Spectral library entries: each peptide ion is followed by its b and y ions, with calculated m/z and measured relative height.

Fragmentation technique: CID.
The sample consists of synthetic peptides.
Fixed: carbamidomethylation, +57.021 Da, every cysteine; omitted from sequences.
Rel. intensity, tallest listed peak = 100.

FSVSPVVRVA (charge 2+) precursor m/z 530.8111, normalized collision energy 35
640.4141 100 = y(6)
727.4461 57 = y(7)
421.2082 44 = b(4)
486.2873 20 = b(9)^2
320.7107 20 = y(6)^2
826.5145 19 = y(8)
345.2245 17 = y(3)
413.7609 14 = y(8)^2
235.1077 12 = b(2)
444.2929 7 = y(4)
364.2267 7 = y(7)^2
716.3978 5 = b(7)
872.4988 5 = b(8)
334.1761 5 = b(3)
617.3293 4 = b(6)
436.7531 4 = b(8)^2
189.1234 3 = y(2)
543.3613 2 = y(5)
913.5466 2 = y(9)
457.2769 2 = y(9)^2
518.2609 1 = b(5)
272.1843 1 = y(5)^2
971.5673 1 = b(9)

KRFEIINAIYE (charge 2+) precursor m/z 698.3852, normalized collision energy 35
1085.6466 100 = b(9)
624.8586 88 = b(10)^2
543.3269 63 = b(9)^2
311.1237 52 = y(2)
787.4825 27 = b(6)
972.5625 26 = b(8)
486.7849 26 = b(8)^2
674.3984 20 = b(5)
901.5254 12 = b(7)
561.3143 9 = b(4)
634.3377 5 = y(10)^2
424.2078 5 = y(3)
451.2664 3 = b(7)^2
495.2449 3 = y(4)
609.2878 3 = y(5)
722.3719 2 = y(6)
1267.6681 2 = y(10)
285.2033 2 = b(2)
1248.7100 2 = b(10)
394.2449 2 = b(6)^2
835.4560 1 = y(7)
964.4986 1 = y(8)
432.2718 1 = b(3)
1111.5670 1 = y(9)
337.7029 1 = b(5)^2

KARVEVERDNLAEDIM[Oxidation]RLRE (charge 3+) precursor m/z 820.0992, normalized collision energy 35
755.9023 100 = b(13)^2
813.4157 56 = b(14)^2
542.2989 48 = b(9)^2
688.3536 38 = y(11)^2
1165.5977 27 = y(19)^2
833.4662 23 = y(6)
1083.5906 23 = b(9)
812.4625 23 = b(7)
937.9731 20 = y(15)^2
948.4931 20 = y(7)
584.3515 19 = b(5)
720.3821 19 = y(5)
417.2367 18 = y(6)^2
417.2456 18 = y(3)
599.3204 16 = b(10)^2
968.5636 14 = b(8)
691.3810 12 = b(12)^2
1052.0286 7 = y(17)^2
356.2405 7 = b(3)
1021.5260 6 = b(17)^2
869.9578 6 = b(15)^2
631.3321 6 = y(10)^2
943.4755 5 = b(16)^2
1077.5358 5 = y(8)
484.7854 5 = b(8)^2
474.7502 4 = y(7)^2
1375.6998 4 = y(11)
573.3467 4 = y(4)
1002.4944 4 = y(16)^2
1197.6334 4 = b(10)
1148.5729 3 = y(9)
455.3089 3 = b(4)
1261.6569 3 = y(10)
1625.8242 2 = b(14)
304.1616 2 = y(2)
888.4389 2 = y(14)^2
1381.7546 2 = b(12)
823.9176 1 = y(13)^2
287.1770 1 = y(4)^2
539.2715 1 = y(8)^2
1490.7268 1 = y(12)
342.2136 1 = b(6)^2
1310.7175 1 = b(11)

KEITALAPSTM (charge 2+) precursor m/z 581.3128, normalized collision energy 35
727.4349 100 = b(7)
435.1908 82 = y(4)
656.3978 65 = b(6)
506.2279 65 = y(5)
543.3137 8 = b(5)
1012.5673 7 = b(10)
619.3120 6 = y(6)
911.5197 5 = b(9)
251.1060 5 = y(2)
472.2766 4 = b(4)
371.2289 4 = b(3)
791.3968 3 = y(8)
690.3491 3 = y(7)
824.4876 2 = b(8)
338.1380 1 = y(3)
412.7475 1 = b(8)^2
904.4808 1 = y(9)
258.1448 1 = b(2)
456.2635 1 = b(9)^2
364.2211 1 = b(7)^2
1033.5234 1 = y(10)
328.7025 1 = b(6)^2
272.1605 1 = b(5)^2

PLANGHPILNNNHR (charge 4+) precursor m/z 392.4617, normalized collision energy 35
489.2674 100 = y(8)^2
452.9008 88 = y(12)^3
453.2456 88 = b(5)
326.5140 70 = y(8)^3
490.5955 55 = y(13)^3
384.1990 45 = y(6)^2
295.6559 39 = b(6)^2
590.3045 20 = b(6)
211.1441 18 = b(2)
643.3290 14 = y(11)^2
514.2878 10 = b(10)^2
457.2664 9 = b(9)^2
571.3093 8 = b(11)^2
312.1779 8 = y(2)
372.2003 7 = y(9)^3
400.7243 7 = b(8)^2
426.2208 7 = y(3)
327.6570 7 = y(5)^2
586.3076 6 = y(10)^2
175.1190 6 = y(1)
540.2637 6 = y(4)
678.8476 6 = y(12)^2
429.2218 6 = y(11)^3
767.3907 5 = y(6)
557.7969 4 = y(9)^2
654.3066 4 = y(5)
344.1823 4 = b(7)^2
213.6140 3 = y(3)^2
270.6355 3 = y(4)^2
294.1631 3 = y(7)^3
156.5926 2 = y(2)^2
628.3307 1 = b(12)^2
687.3573 1 = b(7)
800.4413 1 = b(8)
977.5275 1 = y(8)
396.2242 1 = b(4)
880.4748 1 = y(7)
913.5254 1 = b(9)
256.4684 1 = y(6)^3
142.7451 1 = y(3)^3
1027.5684 1 = b(10)
1141.6113 1 = b(11)

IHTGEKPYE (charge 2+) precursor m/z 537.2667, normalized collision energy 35
823.3832 100 = y(7)
251.1503 48 = b(2)
480.7247 39 = y(8)^2
722.3356 24 = y(6)
463.7402 11 = b(8)^2
352.1979 10 = b(3)
408.1765 8 = y(3)
666.3569 6 = b(6)
926.4730 3 = b(8)
409.2194 2 = b(4)
665.3141 1 = y(5)
311.1237 1 = y(2)
763.4097 1 = b(7)
960.4421 1 = y(8)
205.1133 1 = b(4)^2
382.2085 1 = b(7)^2
412.1953 1 = y(7)^2
333.1607 1 = y(5)^2
536.2715 1 = y(4)
361.6714 1 = y(6)^2

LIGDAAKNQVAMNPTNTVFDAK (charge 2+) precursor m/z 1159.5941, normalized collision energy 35
992.5048 100 = y(9)
1308.6252 59 = y(12)
993.5093 57 = b(19)^2
960.4858 55 = y(18)^2
1106.5476 54 = y(10)
1326.6835 53 = b(13)
1010.5629 43 = b(10)
1212.6405 30 = b(12)
1237.5881 28 = y(11)
1046.5100 27 = y(20)^2
1051.0228 27 = b(20)^2
889.4487 24 = y(16)^2
1649.7952 23 = y(15)
1081.6000 21 = b(11)
1407.6937 20 = y(13)
911.4945 17 = b(9)
1086.5414 13 = b(21)^2
480.2453 12 = y(4)
1535.7522 12 = y(14)
924.9673 11 = y(17)^2
1103.0520 11 = y(21)^2
680.3614 10 = y(6)
895.4520 8 = y(8)
669.3930 8 = b(7)
794.4043 8 = y(7)
579.3137 7 = y(5)
783.4359 7 = b(8)
541.2980 7 = b(6)
541.3036 7 = b(11)^2
1838.9429 7 = b(18)
1739.8745 6 = b(17)
1638.8268 6 = b(16)
768.3798 5 = y(14)^2
1777.8901 4 = y(16)
1017.9993 4 = y(19)^2
1986.0114 4 = b(19)
470.2609 3 = b(5)
1423.7362 3 = b(14)
1524.7839 3 = b(15)
1848.9272 2 = y(17)
712.3718 2 = b(14)^2
870.4409 2 = b(17)^2
919.9751 2 = b(18)^2
333.1768 1 = y(3)
825.4012 1 = y(15)^2
606.8239 1 = b(12)^2
619.2977 1 = y(11)^2

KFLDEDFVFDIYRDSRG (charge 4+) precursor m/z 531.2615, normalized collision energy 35
564.7753 100 = y(9)^2
614.3094 41 = y(10)^2
409.8754 21 = y(10)^3
497.7477 21 = b(8)^2
376.8526 21 = y(9)^3
377.1855 21 = y(6)^2
458.8982 19 = y(11)^3
895.4196 19 = b(7)
491.2411 18 = y(8)^2
748.3512 15 = b(6)
687.8437 14 = y(11)^2
434.1994 13 = y(4)
448.2134 11 = b(7)^2
683.0022 7 = b(16)^3
665.3145 5 = y(16)^3
571.2819 5 = b(9)^2
866.4479 5 = y(7)
745.3572 4 = y(12)^2
504.2816 4 = b(4)
633.3243 4 = b(5)
994.4880 4 = b(8)
433.7276 3 = y(7)^2
374.6792 3 = b(6)^2
389.2547 3 = b(3)
685.3373 3 = b(11)^2
628.7953 3 = b(10)^2
867.3919 2 = y(14)^2
616.2917 2 = y(15)^3
563.6155 2 = b(13)^3
319.1725 2 = y(3)
601.9578 1 = b(14)^3
317.1658 1 = b(5)^2
590.3005 1 = y(5)
276.1707 1 = b(2)
578.5970 1 = y(14)^3
197.4384 1 = y(5)^3
753.3638 1 = y(6)
295.6539 1 = y(5)^2
630.9684 1 = b(15)^3
289.4875 1 = y(7)^3
232.1404 1 = y(2)
809.8784 1 = y(13)^2
251.7928 1 = y(6)^3
195.1310 1 = b(3)^2
902.4330 1 = b(14)^2
997.4681 1 = y(16)^2
160.0899 1 = y(3)^2

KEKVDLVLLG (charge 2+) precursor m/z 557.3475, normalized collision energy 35
519.8315 100 = b(9)^2
463.2895 47 = b(8)^2
925.5717 36 = b(8)
812.4876 25 = b(7)
713.4192 7 = b(6)
189.1234 7 = y(2)
600.3351 5 = b(5)
302.2074 5 = y(3)
985.5928 5 = y(9)
485.3082 3 = b(4)
406.7475 3 = b(7)^2
514.3599 2 = y(5)
386.2398 1 = b(3)
401.2758 1 = y(4)
856.5502 1 = y(8)
258.1448 1 = b(2)
357.2133 1 = b(6)^2
629.3868 1 = y(6)
728.4553 1 = y(7)
493.3000 1 = y(9)^2
1038.6558 1 = b(9)

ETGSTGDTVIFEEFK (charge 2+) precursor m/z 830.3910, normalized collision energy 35
812.4189 100 = y(6)
699.3348 59 = y(5)
1184.5834 40 = y(10)
1012.5350 21 = y(8)
911.4873 17 = y(7)
552.2664 17 = y(4)
1285.6311 16 = y(11)
1127.5619 12 = y(9)
715.3459 8 = y(13)^2
423.2238 8 = y(3)
1429.6846 7 = y(13)
961.4473 7 = b(10)
294.1812 6 = y(2)
765.8698 5 = y(14)^2
1366.6008 3 = b(13)
749.2948 3 = b(8)
848.3632 3 = b(9)
1372.6631 3 = y(12)
1108.5157 3 = b(11)
1237.5583 3 = b(12)
643.3192 3 = y(11)^2
648.2471 2 = b(7)
375.1510 1 = b(4)
1513.6693 1 = b(14)
476.1987 1 = b(5)
686.8352 1 = y(12)^2
456.2473 1 = y(7)^2
288.1190 1 = b(3)
533.2202 1 = b(6)
592.7953 1 = y(10)^2
564.2846 1 = y(9)^2
1530.7322 1 = y(14)
231.0975 1 = b(2)

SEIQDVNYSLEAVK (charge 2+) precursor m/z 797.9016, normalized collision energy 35
923.4833 100 = y(8)
689.8643 82 = y(12)^2
1137.5786 71 = y(10)
646.3770 39 = y(6)
672.3199 34 = b(6)
1022.5517 30 = y(9)
1265.6372 30 = y(11)
809.4404 29 = y(7)
633.3223 19 = y(11)^2
1448.6903 17 = b(13)
949.4261 15 = b(8)
446.2609 14 = y(4)
330.1660 12 = b(3)
559.3450 11 = y(5)
573.2515 11 = b(5)
458.2245 9 = b(4)
786.3629 9 = b(7)
1278.5848 8 = b(11)
317.2183 7 = y(3)
1349.6219 5 = b(12)
1149.5422 5 = b(10)
1036.4581 5 = b(9)
1378.7213 3 = y(12)
246.1812 3 = y(2)
754.3856 2 = y(13)^2
511.7795 1 = y(9)^2
462.2453 1 = y(8)^2
405.2238 1 = y(7)^2
569.2930 1 = y(10)^2

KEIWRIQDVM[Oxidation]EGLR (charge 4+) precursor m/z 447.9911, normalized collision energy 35
584.8273 100 = b(9)^2
535.2931 88 = b(8)^2
439.2324 82 = b(10)^3
474.2671 61 = y(4)
311.1549 44 = y(5)^2
482.2318 36 = y(8)^2
482.2466 36 = b(11)^3
621.3025 31 = y(5)
345.2245 29 = y(3)
360.6891 27 = y(6)^2
658.3450 22 = b(10)^2
288.2030 8 = y(2)
279.1577 7 = b(4)^2
357.1978 7 = b(8)^3
357.2083 7 = b(5)^2
418.2025 6 = y(7)^2
477.7796 6 = b(7)^2
175.1190 5 = y(1)
557.3082 2 = b(4)
473.5785 2 = y(11)^3
413.7503 2 = b(6)^2
751.3770 2 = b(12)^2
722.8663 1 = b(11)^2
237.6372 1 = y(4)^2
371.2289 1 = b(3)
538.7739 1 = y(9)^2
713.4093 1 = b(5)
318.8555 1 = b(7)^3
511.2732 1 = y(12)^3
173.1159 1 = y(3)^2
501.2538 1 = b(12)^3
709.8641 1 = y(11)^2
766.4061 1 = y(12)^2
186.1181 1 = b(3)^2
835.3978 1 = y(7)
276.1693 1 = b(6)^3
258.1448 1 = b(2)
720.3709 1 = y(6)
826.4934 1 = b(6)
144.6051 1 = y(2)^2
1069.5789 1 = b(8)
963.4564 1 = y(8)

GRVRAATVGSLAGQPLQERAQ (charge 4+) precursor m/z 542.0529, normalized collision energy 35
662.8759 100 = b(14)^2
421.2299 58 = y(7)^2
570.3358 38 = b(12)^2
474.6039 25 = b(15)^3
841.4526 21 = y(7)
631.3158 20 = y(5)
503.2572 15 = y(4)
442.2530 14 = b(14)^3
399.5668 13 = b(13)^3
650.0327 10 = b(19)^3
598.8466 7 = b(13)^2
380.5596 6 = b(12)^3
673.7117 5 = b(20)^3
534.8173 5 = b(11)^2
513.7700 4 = y(9)^2
767.9443 4 = b(16)^2
651.3606 3 = y(19)^3
597.9990 3 = b(18)^3
469.2994 2 = b(4)
374.2146 2 = y(3)
554.9848 2 = b(17)^3
744.3999 2 = y(6)
485.2592 1 = y(8)^2
478.2752 1 = b(10)^2
316.1616 1 = y(5)^2
649.3466 1 = y(12)^2
218.1135 1 = y(2)
549.2885 1 = y(10)^2
831.9736 1 = b(17)^2
727.3915 1 = y(14)^2
356.7143 1 = b(7)^2
356.8806 1 = b(11)^3
677.8573 1 = y(13)^2
434.7592 1 = b(9)^2
712.4213 1 = b(7)
1026.5327 1 = y(9)
813.4339 1 = y(16)^2
252.1323 1 = y(4)^2
618.3378 1 = y(18)^3
1054.5878 1 = y(20)^2
372.7036 1 = y(6)^2
969.5112 1 = y(8)
611.3736 1 = b(6)
896.4948 1 = b(18)^2
235.1533 1 = b(4)^2
157.1028 1 = b(3)^2
157.1046 1 = b(4)^3
976.5372 1 = y(19)^2
290.1752 1 = b(9)^3
927.0031 1 = y(18)^2
711.4022 1 = b(15)^2
214.1299 1 = b(2)
1210.6538 1 = y(11)
306.1904 1 = b(6)^2
955.5432 1 = b(10)
1097.5698 1 = y(10)